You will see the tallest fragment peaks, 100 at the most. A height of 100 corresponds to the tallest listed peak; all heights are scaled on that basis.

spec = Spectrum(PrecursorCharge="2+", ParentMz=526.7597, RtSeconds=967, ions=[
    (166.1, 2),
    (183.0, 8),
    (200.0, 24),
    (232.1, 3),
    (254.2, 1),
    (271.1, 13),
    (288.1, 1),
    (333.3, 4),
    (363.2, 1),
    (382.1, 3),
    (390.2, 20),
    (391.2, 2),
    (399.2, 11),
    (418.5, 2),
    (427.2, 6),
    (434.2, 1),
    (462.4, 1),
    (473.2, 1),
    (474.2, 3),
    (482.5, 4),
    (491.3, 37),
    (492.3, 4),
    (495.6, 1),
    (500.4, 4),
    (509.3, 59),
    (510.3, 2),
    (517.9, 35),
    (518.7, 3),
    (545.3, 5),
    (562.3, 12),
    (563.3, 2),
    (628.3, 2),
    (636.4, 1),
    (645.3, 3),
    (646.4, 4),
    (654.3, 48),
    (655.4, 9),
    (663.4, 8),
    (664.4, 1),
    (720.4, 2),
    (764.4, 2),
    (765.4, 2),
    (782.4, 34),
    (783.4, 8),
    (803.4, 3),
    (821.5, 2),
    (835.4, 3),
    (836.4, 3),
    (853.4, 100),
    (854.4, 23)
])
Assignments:
y2 232.1
y3 333.3
y4 390.2
y5 491.3
y6 654.3
y7 782.4
y8 853.4
y8^2 427.2
b2 200.0
b3 271.1
b4 399.2
b5 562.3
b6 663.4
b8 821.5
y5-18 473.2
y5-17 474.2
y7-18 764.4
y7-17 765.4
y8-18 835.4
y8-17 836.4
b2-17 183.0
b3-17 254.2
b4-17 382.1
b5-17 545.3
b6-18 645.3
b6-17 646.4
b8-18 803.4
precursor-18^2 517.9
y4 isotope 391.2
y5 isotope 492.3
b5 isotope 563.3
y6 isotope 655.4
b6 isotope 664.4
y7 isotope 783.4
y8 isotope 854.4
First choice: AQAQYTGTGR
Certainty: 99%
PTMs: none; Elemental formula: C43H69N15O16; Precursor error: +0.2 ppm

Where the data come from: Peptides were generated by digestion with trypsin. Spectra from LTQ Orbitrap Velos, fragmentation method CID. Fragment tolerance: 0.5 m/z.